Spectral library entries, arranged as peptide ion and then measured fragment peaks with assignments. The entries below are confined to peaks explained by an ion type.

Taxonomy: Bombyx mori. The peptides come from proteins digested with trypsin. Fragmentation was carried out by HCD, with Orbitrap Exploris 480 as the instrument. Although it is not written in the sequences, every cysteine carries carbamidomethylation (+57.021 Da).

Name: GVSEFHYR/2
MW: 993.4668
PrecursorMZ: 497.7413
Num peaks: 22
110.072 20 H immonium
112.087 4 R-17 immonium
120.081 16 F immonium
129.103 100 a2
136.076 23 Y immonium
157.097 15 b2
158.092 3 y1-17
175.119 26 y1
189.087 7 int. SE-28
217.082 7 int. SE
226.120 4 b3-18
244.130 3 b3
285.134 3 int. FH
311.659 6 y4^2+
338.183 7 y2
367.177 4 y5-18^2+
419.697 10 y6^2+
458.216 3 y3-17
475.242 13 y3
622.312 25 y4
751.357 11 y5
838.386 45 y6
Assignment confidence: almost certain